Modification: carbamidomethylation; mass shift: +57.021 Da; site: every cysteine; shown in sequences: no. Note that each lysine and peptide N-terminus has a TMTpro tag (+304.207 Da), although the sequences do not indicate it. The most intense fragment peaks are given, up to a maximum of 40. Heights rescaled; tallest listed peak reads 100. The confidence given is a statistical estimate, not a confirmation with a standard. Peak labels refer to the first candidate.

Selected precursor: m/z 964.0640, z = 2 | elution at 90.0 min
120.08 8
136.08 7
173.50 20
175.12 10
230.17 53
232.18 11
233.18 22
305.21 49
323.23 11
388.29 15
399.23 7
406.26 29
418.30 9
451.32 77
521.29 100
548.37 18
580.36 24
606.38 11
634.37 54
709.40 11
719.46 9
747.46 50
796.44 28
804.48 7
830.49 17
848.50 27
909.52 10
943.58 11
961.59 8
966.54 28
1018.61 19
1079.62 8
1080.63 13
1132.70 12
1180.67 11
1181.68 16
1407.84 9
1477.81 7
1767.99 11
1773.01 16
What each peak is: 521.29 -> b2, 451.32 -> y1, 634.37 -> b3, 747.46 -> b4, 305.21 -> tag ion, 406.26 -> b1, 966.54 -> y6, 796.44 -> y4, 848.50 -> b5, 580.36 -> y2, 1018.61 -> b7, 830.49 -> b5-H2O, 943.58 -> b6-H2O, 1180.67 -> y8, 709.40 -> y3, 606.38 -> a3, 909.52 -> y5, 719.46 -> a4, 1079.62 -> y7, 961.59 -> b6
Best match: TDLLTLGLSEEK, secure
Mods: only the fixed ones
Elemental formula: C73[13C]14H149N15[15N]4O28
Calculated monoisotopic mass: 1926.1171 Da
Mass error: -1.9 ppm
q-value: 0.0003
Measured neutral mass: 1926.113 Da
Residues the ladder does not order: none

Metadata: Sample source (organism): Rattus norvegicus. Sample details: material: whole brain. Proteins were subjected to digestion with trypsin. Instrument: Orbitrap Fusion (fragmentation by HCD).